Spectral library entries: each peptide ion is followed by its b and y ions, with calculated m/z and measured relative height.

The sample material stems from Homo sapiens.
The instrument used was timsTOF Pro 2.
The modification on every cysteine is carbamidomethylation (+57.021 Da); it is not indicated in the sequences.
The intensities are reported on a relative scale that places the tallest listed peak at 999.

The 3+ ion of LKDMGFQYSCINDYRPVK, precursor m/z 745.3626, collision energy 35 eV
242.186 856 b2
343.234 523 y3
346.675 828 b6(2+)
357.213 114 b3
389.216 105 y6(2+)
410.705 923 b7(2+)
446.238 485 y7(2+)
488.254 105 b4
499.335 495 y4
545.275 599 b5
626.311 628 y10(2+)
662.398 485 y5
692.344 323 b6
707.843 999 y11(2+)
771.872 666 y12(2+)
777.425 333 y6
820.402 523 b7
873.917 504 y14(2+)
891.468 257 y7
939.437 514 y15(2+)
983.466 114 b8
996.951 438 y16(2+)
1004.552 114 y8
1044.488 200 b17(2+)
1060.998 390 y17(2+)
1070.498 409 b9
1164.583 419 y9
1251.615 285 y10
1572.682 304 b13

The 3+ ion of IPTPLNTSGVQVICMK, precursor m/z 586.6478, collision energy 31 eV
312.192 313 b3
438.184 626 y3
522.329 120 b5
551.268 265 y4
636.372 301 b6
650.336 590 y5
778.395 999 y6
877.463 253 y7
881.473 530 b9
934.485 614 y8
980.541 493 b10
1021.517 241 y9
1108.600 313 b11

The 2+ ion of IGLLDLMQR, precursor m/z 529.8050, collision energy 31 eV
284.197 163 b3
434.218 95 y3
547.302 999 y4
662.329 756 y5
775.413 437 y6
888.497 42 y7
945.519 156 y8

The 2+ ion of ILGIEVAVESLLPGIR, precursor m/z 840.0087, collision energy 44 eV
227.175 89 b2
284.197 569 b3
345.224 658 y3
397.281 179 b4
442.277 918 y4
526.324 463 b5
555.361 779 y5
625.392 430 b6
668.445 641 y6
696.429 162 b7
755.477 796 y7
795.497 528 b8
884.520 89 y8
924.540 187 b9
983.588 341 y9
1011.572 203 b10
1054.625 999 y10
1153.694 309 y11
1282.737 366 y12
1395.821 244 y13
1452.842 89 y14

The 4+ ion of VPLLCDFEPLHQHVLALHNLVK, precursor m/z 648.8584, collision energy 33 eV
310.213 505 b3
423.297 999 b4
473.308 113 y4
572.353 536 y10(2+)
610.367 679 y5
698.354 350 b6
704.912 463 y12(2+)
723.451 309 y6
794.488 113 y7
809.981 206 y14(2+)
907.572 422 y8
935.488 103 b16(2+)
948.036 391 y16(2+)
974.465 618 b8
1005.550 453 y17(2+)
1085.565 103 y18(2+)
1142.107 227 y19(2+)

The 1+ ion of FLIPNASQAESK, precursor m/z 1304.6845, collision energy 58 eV
374.244 133 b3
434.225 183 y4
471.297 228 b4
562.283 316 y5
649.315 782 y6
656.377 239 b6
720.352 250 y7
743.409 344 b7
834.395 155 y8
871.467 389 b8
931.448 999 y9
942.504 250 b9
1044.532 239 y10
1071.547 283 b10
1157.616 266 y11
1158.579 322 b11

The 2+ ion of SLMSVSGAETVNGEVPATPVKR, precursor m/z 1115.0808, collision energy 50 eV
499.335 777 y4
600.383 999 y5
605.296 380 b6
733.355 159 b8
768.473 333 y7
867.541 333 y8
963.445 174 b10
1053.605 349 y10
1167.648 190 y11
1233.578 507 b13
1266.716 729 y12
1362.621 174 b14
1367.764 365 y13
1496.807 809 y14
1567.844 714 y15
1624.865 174 y16